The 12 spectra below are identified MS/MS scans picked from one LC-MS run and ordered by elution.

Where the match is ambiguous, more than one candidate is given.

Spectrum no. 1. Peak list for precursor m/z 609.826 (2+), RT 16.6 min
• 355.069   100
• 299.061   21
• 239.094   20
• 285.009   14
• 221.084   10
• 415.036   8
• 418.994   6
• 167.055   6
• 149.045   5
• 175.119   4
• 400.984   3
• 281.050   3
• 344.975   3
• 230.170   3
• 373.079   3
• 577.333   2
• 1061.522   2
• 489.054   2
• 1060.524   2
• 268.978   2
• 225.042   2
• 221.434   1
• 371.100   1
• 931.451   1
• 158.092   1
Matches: {"(tmt)-AC(cam)VENGALR": "90%"}
Peak labels: 175.119 = y1; 931.451 = b7; 158.092 = y1-NH3; 230.170 = whole tag

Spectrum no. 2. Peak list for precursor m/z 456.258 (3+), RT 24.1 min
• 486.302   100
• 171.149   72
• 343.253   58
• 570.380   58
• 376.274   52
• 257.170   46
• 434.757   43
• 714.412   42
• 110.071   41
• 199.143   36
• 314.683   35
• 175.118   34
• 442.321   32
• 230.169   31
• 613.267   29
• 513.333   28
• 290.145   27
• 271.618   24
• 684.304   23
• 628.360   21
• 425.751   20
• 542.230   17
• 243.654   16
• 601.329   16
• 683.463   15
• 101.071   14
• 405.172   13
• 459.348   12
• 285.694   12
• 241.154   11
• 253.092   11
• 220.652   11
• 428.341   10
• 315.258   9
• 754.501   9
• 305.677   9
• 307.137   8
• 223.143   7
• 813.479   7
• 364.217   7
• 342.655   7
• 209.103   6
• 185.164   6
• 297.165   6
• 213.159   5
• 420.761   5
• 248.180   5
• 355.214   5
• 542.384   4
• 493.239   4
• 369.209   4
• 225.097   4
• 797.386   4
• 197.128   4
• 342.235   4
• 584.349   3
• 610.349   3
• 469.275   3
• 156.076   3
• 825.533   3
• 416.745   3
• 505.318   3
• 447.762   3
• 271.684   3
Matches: {"(tmt)-LVQIAAHDDR": "90%"}
Peak labels: 175.118 = y1; 290.145 = y2; 405.172 = y3; 542.230 = y4; 271.618 = y4^2; 613.267 = y5; 307.137 = y5^2; 684.304 = y6; 342.655 = y6^2; 797.386 = y7; 343.253 = b1; 442.321 = b2; 570.380 = b3; 683.463 = b4; 754.501 = b5; 825.533 = b6; 315.258 = a1; 542.384 = a3; 101.071 = Imm-Q; 110.071 = Imm-H; 230.169 = whole tag

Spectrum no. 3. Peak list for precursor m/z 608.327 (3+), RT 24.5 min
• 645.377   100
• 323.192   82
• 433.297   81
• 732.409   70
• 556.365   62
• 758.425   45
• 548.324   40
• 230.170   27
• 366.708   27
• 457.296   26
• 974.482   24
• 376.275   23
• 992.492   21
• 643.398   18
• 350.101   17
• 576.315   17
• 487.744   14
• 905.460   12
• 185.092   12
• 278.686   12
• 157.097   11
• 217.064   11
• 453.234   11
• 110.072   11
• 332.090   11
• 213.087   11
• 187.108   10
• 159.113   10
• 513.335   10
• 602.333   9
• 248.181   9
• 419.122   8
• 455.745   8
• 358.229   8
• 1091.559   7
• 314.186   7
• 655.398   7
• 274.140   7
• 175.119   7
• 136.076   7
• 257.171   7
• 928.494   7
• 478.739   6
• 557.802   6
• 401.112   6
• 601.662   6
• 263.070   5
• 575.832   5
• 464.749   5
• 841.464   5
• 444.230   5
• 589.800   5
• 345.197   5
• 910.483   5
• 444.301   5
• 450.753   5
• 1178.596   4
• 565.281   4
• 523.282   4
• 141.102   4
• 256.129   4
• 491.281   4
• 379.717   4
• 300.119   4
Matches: {"(tmt)-QVVSDM(ox)SVSPDGK(tmt)": "99%"}
Peak labels: 376.275 = y1; 433.297 = y2; 548.324 = y3; 645.377 = y4; 323.192 = y4^2; 732.409 = y5; 366.708 = y5^2; 358.229 = b1; 457.296 = b2; 556.365 = b3; 643.398 = b4; 758.425 = b5; 905.460 = b6; 992.492 = b7; 1091.559 = b8; 1178.596 = b9; 314.186 = y4-H2O^2; 450.753 = y7-H2O^2; 841.464 = b6-CH4SO; 928.494 = b7-CH4SO; 974.482 = b7-H2O; 157.097 = internal SP-CO; 159.113 = internal VS-CO; 185.092 = internal SP; 187.108 = internal VS; 213.087 = internal PD; 256.129 = internal SVS-H2O; 263.070 = internal DM(ox); 274.140 = internal SVS; 300.119 = internal SPD; 332.090 = internal SDM(ox)-H2O; 350.101 = internal SDM(ox); 230.170 = whole tag

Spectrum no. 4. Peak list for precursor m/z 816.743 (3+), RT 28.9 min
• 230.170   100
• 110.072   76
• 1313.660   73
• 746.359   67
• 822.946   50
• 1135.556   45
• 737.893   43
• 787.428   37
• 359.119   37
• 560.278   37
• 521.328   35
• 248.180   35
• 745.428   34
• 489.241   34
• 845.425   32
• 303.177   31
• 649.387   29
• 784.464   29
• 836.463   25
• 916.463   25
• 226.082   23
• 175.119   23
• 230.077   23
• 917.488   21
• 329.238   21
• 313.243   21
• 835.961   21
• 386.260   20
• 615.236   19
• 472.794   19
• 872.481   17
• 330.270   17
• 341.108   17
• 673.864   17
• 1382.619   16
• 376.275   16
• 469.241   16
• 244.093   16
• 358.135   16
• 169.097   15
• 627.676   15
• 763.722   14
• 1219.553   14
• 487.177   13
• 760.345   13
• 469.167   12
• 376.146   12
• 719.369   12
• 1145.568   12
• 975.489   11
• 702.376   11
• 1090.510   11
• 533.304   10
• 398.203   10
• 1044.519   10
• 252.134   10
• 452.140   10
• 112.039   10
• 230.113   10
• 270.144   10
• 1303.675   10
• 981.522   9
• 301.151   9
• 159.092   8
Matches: {"(ac)-SNDQQYK(tmt)PATQAVWAGEQR": "99%"}
Peak labels: 175.119 = y1; 303.177 = y2; 489.241 = y4; 560.278 = y5; 746.359 = y6; 845.425 = y7; 916.463 = y8; 1044.519 = y9; 1145.568 = y10; 1313.660 = y12; 835.961 = y13^2; 917.488 = y14^2; 981.522 = y15^2; 244.093 = b2; 359.119 = b3; 487.177 = b4; 615.236 = b5; 1135.556 = b7; 226.082 = b2-H2O; 341.108 = b3-H2O; 469.167 = b4-H2O; 252.134 = internal PAT-H2O; 270.144 = internal PAT; 301.151 = internal ATQ; 358.135 = internal NDQ; 398.203 = internal PATQ; 469.241 = internal PATQA; 649.387 = internal QYK(tmt); 159.092 = Imm-W; 230.170 = whole tag; 836.463 = y13^2 M+1

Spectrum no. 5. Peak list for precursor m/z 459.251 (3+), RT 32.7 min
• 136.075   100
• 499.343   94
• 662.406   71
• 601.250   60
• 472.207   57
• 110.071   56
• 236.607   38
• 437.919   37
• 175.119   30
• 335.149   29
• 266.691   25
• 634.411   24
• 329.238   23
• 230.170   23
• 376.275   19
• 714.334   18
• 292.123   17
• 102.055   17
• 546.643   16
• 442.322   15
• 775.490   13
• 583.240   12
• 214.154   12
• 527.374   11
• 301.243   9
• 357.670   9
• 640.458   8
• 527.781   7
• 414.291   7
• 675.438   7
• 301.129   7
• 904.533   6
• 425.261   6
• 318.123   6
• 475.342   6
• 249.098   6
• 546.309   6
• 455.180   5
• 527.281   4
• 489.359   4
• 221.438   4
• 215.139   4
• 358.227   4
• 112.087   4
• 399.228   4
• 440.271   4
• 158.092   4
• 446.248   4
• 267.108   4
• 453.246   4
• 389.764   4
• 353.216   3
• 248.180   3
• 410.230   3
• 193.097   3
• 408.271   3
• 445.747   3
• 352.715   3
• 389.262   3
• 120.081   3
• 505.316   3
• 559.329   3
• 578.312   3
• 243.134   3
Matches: {"(tmt)-VLGYLEHC(cam)R": "99%"}
Peak labels: 175.119 = y1; 335.149 = y2; 472.207 = y3; 236.607 = y3^2; 601.250 = y4; 301.129 = y4^2; 714.334 = y5; 357.670 = y5^2; 329.238 = b1; 442.322 = b2; 499.343 = b3; 662.406 = b4; 775.490 = b5; 904.533 = b6; 158.092 = y1-NH3; 318.123 = y2-NH3; 455.180 = y3-NH3; 583.240 = y4-H2O; 292.123 = y4-H2O^2; 301.243 = a1; 634.411 = a4; 453.246 = precursor-H2O^3; 215.139 = internal LE-CO; 243.134 = internal LE; 249.098 = internal EH-H2O; 267.108 = internal EH; 102.055 = Imm-E; 110.071 = Imm-H; 112.087 = Imm-R-NH3; 136.075 = Imm-Y; 230.170 = whole tag

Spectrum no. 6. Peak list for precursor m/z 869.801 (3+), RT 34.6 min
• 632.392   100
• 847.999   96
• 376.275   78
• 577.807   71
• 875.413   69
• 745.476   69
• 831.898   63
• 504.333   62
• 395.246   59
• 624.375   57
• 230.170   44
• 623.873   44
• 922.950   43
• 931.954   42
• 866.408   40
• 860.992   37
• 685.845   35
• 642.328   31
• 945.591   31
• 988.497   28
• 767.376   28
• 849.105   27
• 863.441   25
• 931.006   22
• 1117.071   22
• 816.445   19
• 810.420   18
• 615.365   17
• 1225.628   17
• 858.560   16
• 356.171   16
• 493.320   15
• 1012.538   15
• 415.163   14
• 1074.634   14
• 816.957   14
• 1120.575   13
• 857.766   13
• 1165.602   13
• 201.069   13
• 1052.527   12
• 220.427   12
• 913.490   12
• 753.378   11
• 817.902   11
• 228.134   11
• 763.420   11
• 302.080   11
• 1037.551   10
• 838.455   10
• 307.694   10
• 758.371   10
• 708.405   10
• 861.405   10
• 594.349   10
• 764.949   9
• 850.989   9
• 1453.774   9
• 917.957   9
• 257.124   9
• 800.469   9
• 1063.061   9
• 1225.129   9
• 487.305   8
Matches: {"(tmt)-SK(tmt)DYSDESYESLIQQK(tmt)": "99%"}
Peak labels: 376.275 = y1; 504.333 = y2; 632.392 = y3; 745.476 = y4; 858.560 = y5; 945.591 = y6; 1074.634 = y7; 1453.774 = y10; 395.246 = b3^2; 577.807 = b6^2; 642.328 = b7^2; 685.845 = b8^2; 767.376 = b9^2; 831.898 = b10^2; 875.413 = b11^2; 931.954 = b12^2; 988.497 = b13^2; 1052.527 = b14^2; 487.305 = y2-NH3; 615.365 = y3-NH3; 758.371 = b9-H2O^2; 866.408 = b11-H2O^2; 922.950 = b12-H2O^2; 257.124 = internal QQ; 230.170 = whole tag

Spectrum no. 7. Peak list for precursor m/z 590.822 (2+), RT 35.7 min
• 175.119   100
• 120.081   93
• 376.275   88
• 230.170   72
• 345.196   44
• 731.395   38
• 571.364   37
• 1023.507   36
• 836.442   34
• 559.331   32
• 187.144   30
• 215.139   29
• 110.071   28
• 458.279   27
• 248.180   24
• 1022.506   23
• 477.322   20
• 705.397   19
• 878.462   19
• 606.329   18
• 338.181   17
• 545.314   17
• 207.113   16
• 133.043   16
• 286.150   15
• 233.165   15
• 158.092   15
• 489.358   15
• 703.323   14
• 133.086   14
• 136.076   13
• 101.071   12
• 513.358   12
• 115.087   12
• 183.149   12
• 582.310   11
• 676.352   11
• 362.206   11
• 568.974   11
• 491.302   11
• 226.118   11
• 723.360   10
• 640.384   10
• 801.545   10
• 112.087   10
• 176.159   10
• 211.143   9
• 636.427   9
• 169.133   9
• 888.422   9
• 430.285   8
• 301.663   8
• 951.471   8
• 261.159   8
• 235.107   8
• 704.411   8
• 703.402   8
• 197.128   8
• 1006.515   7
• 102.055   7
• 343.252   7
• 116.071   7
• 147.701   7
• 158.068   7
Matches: {"(tmt)-DILC(cam)FQR": "99%"}
Peak labels: 175.119 = y1; 723.360 = y5; 836.442 = y6; 345.196 = b1; 458.279 = b2; 571.364 = b3; 731.395 = b4; 878.462 = b5; 1006.515 = b6; 158.092 = y1-NH3; 286.150 = y2-NH3; 430.285 = a2; 703.402 = a4; 582.310 = precursor-NH3^2; 101.071 = Imm-Q; 112.087 = Imm-R-NH3; 120.081 = Imm-F; 133.043 = Imm-C(cam); 230.170 = whole tag

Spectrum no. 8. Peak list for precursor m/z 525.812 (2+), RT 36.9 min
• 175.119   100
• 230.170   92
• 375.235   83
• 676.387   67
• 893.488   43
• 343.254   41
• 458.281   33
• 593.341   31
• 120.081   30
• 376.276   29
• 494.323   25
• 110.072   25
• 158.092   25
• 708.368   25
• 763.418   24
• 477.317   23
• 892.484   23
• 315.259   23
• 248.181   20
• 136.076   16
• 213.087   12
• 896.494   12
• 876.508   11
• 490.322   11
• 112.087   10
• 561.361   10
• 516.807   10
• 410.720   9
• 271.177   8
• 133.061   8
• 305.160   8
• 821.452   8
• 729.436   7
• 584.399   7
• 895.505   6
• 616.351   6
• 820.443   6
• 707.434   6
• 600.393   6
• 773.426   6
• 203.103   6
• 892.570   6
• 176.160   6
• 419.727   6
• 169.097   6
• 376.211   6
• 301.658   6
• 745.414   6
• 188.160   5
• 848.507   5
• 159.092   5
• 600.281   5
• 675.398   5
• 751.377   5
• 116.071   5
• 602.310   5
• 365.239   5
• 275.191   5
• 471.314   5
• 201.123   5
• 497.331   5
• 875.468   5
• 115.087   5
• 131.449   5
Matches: {"(tmt)-LFADSLR": "99%"}
Peak labels: 175.119 = y1; 375.235 = y3; 708.368 = y6; 343.254 = b1; 490.322 = b2; 561.361 = b3; 676.387 = b4; 763.418 = b5; 876.508 = b6; 158.092 = y1-NH3; 271.177 = y2-NH3; 745.414 = b5-H2O; 315.259 = a1; 848.507 = a6; 516.807 = precursor-H2O^2; 201.123 = internal SL; 112.087 = Imm-R-NH3; 120.081 = Imm-F; 230.170 = whole tag

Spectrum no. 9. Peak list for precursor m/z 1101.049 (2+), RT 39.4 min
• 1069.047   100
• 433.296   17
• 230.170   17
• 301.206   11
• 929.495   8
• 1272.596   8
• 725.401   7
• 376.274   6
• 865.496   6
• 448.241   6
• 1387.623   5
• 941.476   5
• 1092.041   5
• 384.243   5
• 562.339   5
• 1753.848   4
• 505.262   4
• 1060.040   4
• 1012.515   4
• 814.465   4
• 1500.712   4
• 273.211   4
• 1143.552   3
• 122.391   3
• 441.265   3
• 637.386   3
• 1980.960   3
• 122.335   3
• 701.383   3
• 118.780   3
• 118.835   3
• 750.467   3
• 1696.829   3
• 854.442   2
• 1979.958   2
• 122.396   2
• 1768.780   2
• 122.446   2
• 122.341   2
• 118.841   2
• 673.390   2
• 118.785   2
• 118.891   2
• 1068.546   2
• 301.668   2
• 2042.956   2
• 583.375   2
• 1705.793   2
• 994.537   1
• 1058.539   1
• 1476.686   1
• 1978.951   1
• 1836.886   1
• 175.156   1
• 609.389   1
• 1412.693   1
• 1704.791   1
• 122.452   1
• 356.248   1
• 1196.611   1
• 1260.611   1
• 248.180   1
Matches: {"(tmt)-AM(ox)GPVIDEMASEYEGK(tmt)": "99%"}
Peak labels: 376.274 = y1; 433.296 = y2; 562.339 = y3; 725.401 = y4; 854.442 = y5; 941.476 = y6; 1012.515 = y7; 1143.552 = y8; 1272.596 = y9; 1387.623 = y10; 1500.712 = y11; 1696.829 = y13; 1753.848 = y14; 301.206 = b1; 448.241 = b2; 505.262 = b3; 701.383 = b5; 814.465 = b6; 929.495 = b7; 1058.539 = b8; 1260.611 = b10; 1476.686 = b12; 1768.780 = b14; 1836.886 = y15-CH4SO; 384.243 = b2-CH4SO; 441.265 = b3-CH4SO; 637.386 = b5-CH4SO; 750.467 = b6-CH4SO; 865.496 = b7-CH4SO; 994.537 = b8-CH4SO; 1196.611 = b10-CH4SO; 1412.693 = b12-CH4SO; 1704.791 = b14-CH4SO; 273.211 = a1; 673.390 = a5; 1069.047 = precursor-CH4SO^2; 1092.041 = precursor-H2O^2; 230.170 = whole tag; 1705.793 = b14-CH4SO M+1

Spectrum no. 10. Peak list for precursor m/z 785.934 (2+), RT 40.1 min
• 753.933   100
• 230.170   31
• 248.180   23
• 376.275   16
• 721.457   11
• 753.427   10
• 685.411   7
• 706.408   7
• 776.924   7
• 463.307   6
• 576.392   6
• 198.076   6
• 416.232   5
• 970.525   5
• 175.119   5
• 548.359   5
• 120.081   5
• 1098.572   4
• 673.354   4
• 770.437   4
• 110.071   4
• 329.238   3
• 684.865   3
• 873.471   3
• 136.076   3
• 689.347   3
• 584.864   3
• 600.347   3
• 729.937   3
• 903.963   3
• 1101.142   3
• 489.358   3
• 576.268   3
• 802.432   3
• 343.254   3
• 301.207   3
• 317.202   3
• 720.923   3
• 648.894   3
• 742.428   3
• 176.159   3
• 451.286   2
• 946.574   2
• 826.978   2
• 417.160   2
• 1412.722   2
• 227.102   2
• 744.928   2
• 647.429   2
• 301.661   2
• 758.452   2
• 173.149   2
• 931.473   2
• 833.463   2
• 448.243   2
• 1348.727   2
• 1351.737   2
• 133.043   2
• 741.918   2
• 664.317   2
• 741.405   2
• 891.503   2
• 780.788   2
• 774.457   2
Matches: {"(tmt)-SMSELM(ox)ALSK(tmt)": "90%"}
Peak labels: 376.275 = y1; 463.307 = y2; 576.392 = y3; 647.429 = y4; 317.202 = b1; 448.243 = b2; 664.317 = b4; 931.473 = b7-CH4SO; 753.933 = precursor-CH4SO^2; 776.924 = precursor-H2O^2; 230.170 = whole tag

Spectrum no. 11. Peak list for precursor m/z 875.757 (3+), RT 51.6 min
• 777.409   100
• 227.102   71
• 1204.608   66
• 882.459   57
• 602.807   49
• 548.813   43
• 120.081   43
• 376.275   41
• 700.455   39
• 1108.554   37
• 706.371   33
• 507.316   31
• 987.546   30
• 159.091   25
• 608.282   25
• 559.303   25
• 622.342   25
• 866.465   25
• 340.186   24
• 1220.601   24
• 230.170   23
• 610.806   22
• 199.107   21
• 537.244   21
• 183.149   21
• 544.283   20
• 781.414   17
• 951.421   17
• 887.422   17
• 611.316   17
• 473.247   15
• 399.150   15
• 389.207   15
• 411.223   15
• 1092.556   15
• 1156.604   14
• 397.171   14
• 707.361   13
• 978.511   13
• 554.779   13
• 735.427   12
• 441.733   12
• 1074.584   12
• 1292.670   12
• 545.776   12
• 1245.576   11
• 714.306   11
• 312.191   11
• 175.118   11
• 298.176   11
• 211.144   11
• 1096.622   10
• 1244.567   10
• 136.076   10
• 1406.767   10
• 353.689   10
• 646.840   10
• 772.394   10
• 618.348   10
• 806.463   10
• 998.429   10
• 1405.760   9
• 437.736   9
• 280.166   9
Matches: {"(tmt)-GSGQFAPISWDDALDEVASQM(ox)R": "90%"}
Peak labels: 175.118 = y1; 537.244 = y4; 608.282 = y5; 951.421 = y8; 559.303 = b4; 706.371 = b5; 777.409 = b6; 987.546 = b8; 1074.584 = b9; 473.247 = y4-CH4SO; 544.283 = y5-CH4SO; 772.394 = y7-CH4SO; 887.422 = y8-CH4SO; 280.166 = internal PIS-H2O; 298.176 = internal PIS; 714.306 = internal PISWDD; 120.081 = Imm-F; 159.091 = Imm-W; 230.170 = whole tag

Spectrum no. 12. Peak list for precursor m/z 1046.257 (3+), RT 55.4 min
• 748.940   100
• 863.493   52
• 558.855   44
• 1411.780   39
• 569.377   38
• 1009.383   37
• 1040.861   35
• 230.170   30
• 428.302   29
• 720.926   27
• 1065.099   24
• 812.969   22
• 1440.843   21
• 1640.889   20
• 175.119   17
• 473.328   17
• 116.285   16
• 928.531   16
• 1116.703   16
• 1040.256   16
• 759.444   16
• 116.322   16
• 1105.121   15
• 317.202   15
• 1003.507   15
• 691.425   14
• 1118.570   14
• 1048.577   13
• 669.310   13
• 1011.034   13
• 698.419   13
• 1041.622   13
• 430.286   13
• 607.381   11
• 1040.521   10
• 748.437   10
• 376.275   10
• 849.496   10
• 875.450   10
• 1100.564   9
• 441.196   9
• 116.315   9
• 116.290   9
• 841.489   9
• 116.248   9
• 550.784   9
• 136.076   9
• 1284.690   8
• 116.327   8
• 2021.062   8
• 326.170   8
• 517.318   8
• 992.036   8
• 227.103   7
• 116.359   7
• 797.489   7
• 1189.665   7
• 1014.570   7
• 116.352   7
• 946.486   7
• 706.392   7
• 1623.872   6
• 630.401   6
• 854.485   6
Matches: {"(tmt)-SISLEK(tmt)PPADQTPC(cam)LIMVEPLLAR": "99%"}
Peak labels: 175.119 = y1; 569.377 = y5; 698.419 = y6; 797.489 = y7; 928.531 = y8; 1041.622 = y9; 1411.780 = y12; 706.392 = y12^2; 1640.889 = y14; 2021.062 = y18; 1011.034 = y18^2; 1189.665 = y19^2; 317.202 = b1; 430.286 = b2; 517.318 = b3; 630.401 = b4; 759.444 = b5; 1116.703 = b6; 558.855 = b6^2; 607.381 = b7^2; 691.425 = b9^2; 748.940 = b10^2; 812.969 = b11^2; 863.493 = b12^2; 992.036 = b14^2; 1048.577 = b15^2; 1105.121 = b16^2; 1284.690 = b19^2; 1623.872 = y14-NH3; 854.485 = b12-H2O^2; 1040.256 = precursor-H2O^3; 227.103 = internal EP; 326.170 = internal VEP; 230.170 = whole tag

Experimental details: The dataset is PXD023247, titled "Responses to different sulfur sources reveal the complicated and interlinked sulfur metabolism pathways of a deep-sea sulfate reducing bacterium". Taxonomy: Oceanidesulfovibrio marinus. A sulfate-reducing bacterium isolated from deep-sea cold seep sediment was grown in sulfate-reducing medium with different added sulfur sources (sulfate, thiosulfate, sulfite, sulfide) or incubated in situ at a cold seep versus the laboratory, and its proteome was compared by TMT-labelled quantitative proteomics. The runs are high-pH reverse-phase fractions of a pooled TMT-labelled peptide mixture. Sample conditions: run type: fraction series; strain: CS1; material: cells. The digest was prepared with trypsin. The instrument was Q Exactive Plus, and the fragmentation method was HCD.